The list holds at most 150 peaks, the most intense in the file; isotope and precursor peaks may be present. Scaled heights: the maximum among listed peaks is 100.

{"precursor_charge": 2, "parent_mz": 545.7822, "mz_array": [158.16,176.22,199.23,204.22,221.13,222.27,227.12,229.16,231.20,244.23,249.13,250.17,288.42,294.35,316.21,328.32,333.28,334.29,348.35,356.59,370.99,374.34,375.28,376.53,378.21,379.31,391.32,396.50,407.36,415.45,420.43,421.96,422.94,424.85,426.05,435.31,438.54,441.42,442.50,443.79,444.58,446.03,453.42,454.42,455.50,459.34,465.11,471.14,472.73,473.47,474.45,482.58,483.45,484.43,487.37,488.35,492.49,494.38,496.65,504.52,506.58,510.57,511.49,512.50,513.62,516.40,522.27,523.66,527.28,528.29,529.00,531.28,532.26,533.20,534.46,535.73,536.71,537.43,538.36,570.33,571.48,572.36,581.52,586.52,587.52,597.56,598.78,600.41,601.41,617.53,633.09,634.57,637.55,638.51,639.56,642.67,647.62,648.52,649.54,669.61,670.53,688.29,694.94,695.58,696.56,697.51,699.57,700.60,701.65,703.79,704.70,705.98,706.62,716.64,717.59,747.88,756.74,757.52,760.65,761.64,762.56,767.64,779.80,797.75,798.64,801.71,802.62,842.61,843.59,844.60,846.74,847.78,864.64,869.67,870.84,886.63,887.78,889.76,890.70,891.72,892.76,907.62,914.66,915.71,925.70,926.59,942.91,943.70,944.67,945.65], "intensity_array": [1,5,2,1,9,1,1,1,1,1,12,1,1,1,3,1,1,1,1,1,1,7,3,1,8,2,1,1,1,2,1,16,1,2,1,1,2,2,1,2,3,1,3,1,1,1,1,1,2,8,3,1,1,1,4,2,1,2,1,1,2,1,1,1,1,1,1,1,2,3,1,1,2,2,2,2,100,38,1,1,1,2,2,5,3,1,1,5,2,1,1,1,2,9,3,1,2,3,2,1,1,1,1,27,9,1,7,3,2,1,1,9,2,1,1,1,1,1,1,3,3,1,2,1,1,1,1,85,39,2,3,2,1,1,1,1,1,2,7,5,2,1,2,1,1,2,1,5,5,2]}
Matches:
* FTFGGSSLFK: 99%
PTMs: none
Formula: C53H75N11O14
Theoretical neutral mass: 1089.5495 Da
Error: +0.3 ppm
Matched intensity: 54%
Stretches of unproven order: S6-F9
Fragment matches: a2 at 221.13, b2 at 249.13, y8²⁺ at 421.96, b4 at 453.42, b4 13C at 454.42, precursor-H2O²⁺ at 536.71, y5 at 581.52, y6 at 638.51, y6 13C at 639.56, y7 at 695.58, y7 13C at 696.56, y8 at 842.61, y8 13C at 843.59, y9 at 943.70, b9 at 944.67, b9 13C at 945.65

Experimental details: Biological source: Selaginella moellendorffii. Sample details: run type: fraction series; material: green tissue; extract: native protein extract, size exclusion chromatography; fraction: SEC fraction 05. Proteins were digested with trypsin. Analysis was carried out on Orbitrap Fusion Lumos. Fragment masses are of low resolution, good to about 0.5 m/z.